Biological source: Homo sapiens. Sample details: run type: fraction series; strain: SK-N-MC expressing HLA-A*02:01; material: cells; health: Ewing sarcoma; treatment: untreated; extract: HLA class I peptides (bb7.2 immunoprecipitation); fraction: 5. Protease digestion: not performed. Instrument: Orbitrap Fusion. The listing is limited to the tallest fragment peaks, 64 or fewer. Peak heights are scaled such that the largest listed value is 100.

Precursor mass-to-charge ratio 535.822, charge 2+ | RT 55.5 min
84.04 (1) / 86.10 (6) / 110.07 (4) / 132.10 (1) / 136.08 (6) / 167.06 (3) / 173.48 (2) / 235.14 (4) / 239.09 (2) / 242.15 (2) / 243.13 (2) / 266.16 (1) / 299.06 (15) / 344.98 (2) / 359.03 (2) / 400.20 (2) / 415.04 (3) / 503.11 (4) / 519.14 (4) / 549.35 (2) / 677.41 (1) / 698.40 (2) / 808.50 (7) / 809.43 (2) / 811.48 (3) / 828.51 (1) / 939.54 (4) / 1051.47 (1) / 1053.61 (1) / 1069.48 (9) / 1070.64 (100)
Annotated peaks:
immonium Q-NH3	84.04
immonium L/I	86.10
immonium H	110.07
y1+	132.10
immonium Y	136.08
a2+	235.14
y2-H2O+	242.15
y2-NH3+	243.13
b3+	400.20
b6+	698.40
y7+	808.50
b7+	811.48
b8+	939.54
p+	1070.64
Candidates, best first: {"YVHKGLLQL": 0.99}
Calculated monoisotopic mass: 1069.6284 Da; Intensity explained: 72%; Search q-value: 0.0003; Order not shown by the fragments: Y1-V2, K4-L6